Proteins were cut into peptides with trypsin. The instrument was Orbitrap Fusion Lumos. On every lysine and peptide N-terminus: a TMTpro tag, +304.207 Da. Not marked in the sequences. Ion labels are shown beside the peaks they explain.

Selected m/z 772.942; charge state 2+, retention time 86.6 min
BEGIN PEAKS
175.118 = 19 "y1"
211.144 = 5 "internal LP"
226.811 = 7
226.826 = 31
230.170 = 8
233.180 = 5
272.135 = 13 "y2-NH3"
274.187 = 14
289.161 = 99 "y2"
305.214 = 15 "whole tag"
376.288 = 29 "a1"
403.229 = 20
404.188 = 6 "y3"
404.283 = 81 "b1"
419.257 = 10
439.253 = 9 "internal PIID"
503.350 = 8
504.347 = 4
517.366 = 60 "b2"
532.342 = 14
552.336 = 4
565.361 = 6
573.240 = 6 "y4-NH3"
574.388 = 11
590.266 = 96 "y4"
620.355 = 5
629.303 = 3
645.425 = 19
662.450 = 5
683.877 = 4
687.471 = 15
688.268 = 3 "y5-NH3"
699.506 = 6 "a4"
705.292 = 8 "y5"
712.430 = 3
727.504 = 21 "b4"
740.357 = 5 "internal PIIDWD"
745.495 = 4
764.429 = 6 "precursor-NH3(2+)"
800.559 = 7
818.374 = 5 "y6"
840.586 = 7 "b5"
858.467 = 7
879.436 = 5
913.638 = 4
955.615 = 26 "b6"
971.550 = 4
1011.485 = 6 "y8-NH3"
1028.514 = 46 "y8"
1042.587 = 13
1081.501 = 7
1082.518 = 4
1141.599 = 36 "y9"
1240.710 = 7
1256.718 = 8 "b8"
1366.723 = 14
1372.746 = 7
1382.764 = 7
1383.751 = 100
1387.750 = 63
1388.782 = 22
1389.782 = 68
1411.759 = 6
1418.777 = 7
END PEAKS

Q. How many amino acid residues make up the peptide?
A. It has 10 residues.

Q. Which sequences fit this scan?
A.
  VLPIIDWDNR	99%
Further peaks fit a co-eluting peptide: VVAILLNDEVR (2+), giving 274.187 -> y2, 403.229 -> y3, 503.350 -> b2, 574.388 -> b3, 687.471 -> b4, 800.559 -> b5, 858.467 -> y7, 913.638 -> b6, 971.550 -> y8, 1042.587 -> y9